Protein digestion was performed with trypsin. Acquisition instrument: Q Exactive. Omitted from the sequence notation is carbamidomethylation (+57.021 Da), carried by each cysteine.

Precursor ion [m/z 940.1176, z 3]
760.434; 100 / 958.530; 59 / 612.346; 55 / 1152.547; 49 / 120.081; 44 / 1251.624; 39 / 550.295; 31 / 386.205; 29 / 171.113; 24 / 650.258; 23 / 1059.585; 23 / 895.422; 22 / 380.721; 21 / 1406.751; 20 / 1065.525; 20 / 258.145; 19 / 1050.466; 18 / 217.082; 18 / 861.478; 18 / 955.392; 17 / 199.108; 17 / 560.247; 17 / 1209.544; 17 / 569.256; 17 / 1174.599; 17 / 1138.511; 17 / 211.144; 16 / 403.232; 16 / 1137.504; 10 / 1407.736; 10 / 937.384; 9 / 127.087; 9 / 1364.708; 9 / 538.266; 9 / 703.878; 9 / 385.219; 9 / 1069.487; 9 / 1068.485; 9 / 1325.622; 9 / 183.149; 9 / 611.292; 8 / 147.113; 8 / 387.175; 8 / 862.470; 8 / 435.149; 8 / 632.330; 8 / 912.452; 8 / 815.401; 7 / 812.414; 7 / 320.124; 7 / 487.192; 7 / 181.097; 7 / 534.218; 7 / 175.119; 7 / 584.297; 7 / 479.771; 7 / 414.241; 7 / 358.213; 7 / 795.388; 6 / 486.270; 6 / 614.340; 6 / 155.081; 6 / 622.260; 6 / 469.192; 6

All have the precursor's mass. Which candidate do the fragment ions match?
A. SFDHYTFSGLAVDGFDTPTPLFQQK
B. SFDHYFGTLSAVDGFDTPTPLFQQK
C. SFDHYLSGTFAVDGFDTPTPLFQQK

Candidate B: SFDHYFGTLSAVDGFDTPTPLFQQK.

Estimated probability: 99%
Interpreted peaks: 120.081 = immonium F | 147.113 = y1 | 171.113 = int. AV | 181.097 = int. TP-H2O | 183.149 = int. PL-CO | 199.108 = int. TP | 211.144 = int. PL | 217.082 = int. DT | 258.145 = y2-NH3 | 320.124 = int. DGF | 358.213 = int. PLF | 380.721 = y6++ | 385.219 = y3-H2O | 386.205 = y3-NH3 | 403.232 = y3 | 435.149 = int. DGFD | 479.771 = y8++ | 486.270 = int. PLFQ | 487.192 = b4 | 550.295 = y4 | 569.256 = b10-H2O++ | 622.260 = a5 | 650.258 = b5 | 760.434 = y6 | 861.478 = y7 | 862.470 = y7 M+1 | 937.384 = b8-H2O | 955.392 = b8 | 958.530 = y8 | 1050.466 = b9-H2O | 1059.585 = y9 | 1068.485 = b9 | 1069.487 = b20-H2O++ | 1137.504 = b10-H2O | 1174.599 = y10 | 1325.622 = b12